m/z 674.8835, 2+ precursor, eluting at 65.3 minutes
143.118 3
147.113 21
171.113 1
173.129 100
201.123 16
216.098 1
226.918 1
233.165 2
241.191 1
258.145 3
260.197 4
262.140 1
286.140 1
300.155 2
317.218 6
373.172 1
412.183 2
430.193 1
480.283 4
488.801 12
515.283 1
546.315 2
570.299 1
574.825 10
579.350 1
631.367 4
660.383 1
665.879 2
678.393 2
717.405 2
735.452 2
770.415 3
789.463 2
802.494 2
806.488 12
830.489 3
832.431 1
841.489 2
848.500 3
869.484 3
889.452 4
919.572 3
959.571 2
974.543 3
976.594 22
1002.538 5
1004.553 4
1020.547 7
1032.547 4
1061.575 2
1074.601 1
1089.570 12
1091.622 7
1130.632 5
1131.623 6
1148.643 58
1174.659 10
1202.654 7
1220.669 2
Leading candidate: SIGDGIARVYGLK
Certainty: 99%
PTMs: none; Calculated mass: 1347.7510 Da; Mass error: +1.0 ppm; Peptide ends: one end was not made by the enzyme; Residues whose order the peaks leave open: none
Peak assignments: 143.118 int(IG-28), 147.113 y1, 171.113 int(IG), 173.129 a2, 201.123 b2, 258.145 b3, 260.197 y2, 286.140 int(IGD), 317.218 y3, 373.172 b4, 412.183 b5-18, 430.193 b5, 480.283 y4, 488.801 y9^2, 546.315 y10^2, 574.825 y11^2, 579.350 y5, 631.367 y12^2, 665.879 p-18^2, 735.452 y6, 770.415 b8, 789.463 y7-17, 806.488 y7, 841.489 a9, 869.484 b9, 919.572 y8, 959.571 y9-17, 976.594 y9, 1004.553 a10, 1032.547 b10, 1061.575 a11, 1074.601 y10-17, 1089.570 b11, 1091.622 y10, 1130.632 y11-18, 1131.623 y11-17, 1148.643 y11, 1174.659 a12, 1202.654 b12

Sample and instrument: Digestion was done with trypsin. The spectra come from Orbitrap Exploris 480, and fragmentation was by HCD.